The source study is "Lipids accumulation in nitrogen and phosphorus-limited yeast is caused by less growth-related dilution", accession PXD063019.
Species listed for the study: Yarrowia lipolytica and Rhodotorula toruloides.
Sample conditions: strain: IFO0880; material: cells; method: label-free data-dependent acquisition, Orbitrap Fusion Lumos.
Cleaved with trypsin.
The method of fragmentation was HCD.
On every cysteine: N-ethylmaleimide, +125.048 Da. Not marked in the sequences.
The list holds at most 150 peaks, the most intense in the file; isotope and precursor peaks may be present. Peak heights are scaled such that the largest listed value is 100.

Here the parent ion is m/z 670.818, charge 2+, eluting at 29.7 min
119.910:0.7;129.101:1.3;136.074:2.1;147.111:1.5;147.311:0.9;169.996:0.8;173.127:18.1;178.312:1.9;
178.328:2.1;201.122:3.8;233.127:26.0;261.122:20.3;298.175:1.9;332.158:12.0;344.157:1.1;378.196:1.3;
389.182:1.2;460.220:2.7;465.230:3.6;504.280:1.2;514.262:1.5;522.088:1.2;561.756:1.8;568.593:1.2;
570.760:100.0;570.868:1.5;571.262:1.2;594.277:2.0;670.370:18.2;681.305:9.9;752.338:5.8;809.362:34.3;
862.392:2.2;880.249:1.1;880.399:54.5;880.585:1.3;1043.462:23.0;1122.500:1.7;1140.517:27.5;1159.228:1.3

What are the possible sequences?
SLPYAGASESSGSK
Assignment confidence: 99%
Other contenders: none close

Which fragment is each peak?
147.111 y1, 378.196 y4, 465.230 y5, 594.277 y6, 681.305 y7, 752.338 y8, 809.362 y9, 880.399 y10, 1043.462 y11, 1140.517 y12, 570.760 y12²⁺, 201.122 b2, 298.175 b3, 129.101 y1-H2O, 862.392 y10-H2O, 1122.500 y12-H2O, 561.756 y12-H2O²⁺, 514.262 b5-H2O, 173.127 a2, 233.127 int PY-CO, 261.122 int PY, 332.158 int PYA, 389.182 int PYAG, 460.220 int PYAGA, 136.074 Y immonium, 571.262 y12²⁺ M+1

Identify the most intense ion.
You are looking at y12²⁺ at m/z 570.760, which corresponds to the last 12 residues (PYAGASESSGSK), charge 2+.

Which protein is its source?
Dynein heavy chain, cytoplasmic (FGENESH: predicted gene_1.107, A0A0K3CAS4, Rhodotorula toruloides), residues 865 to 878.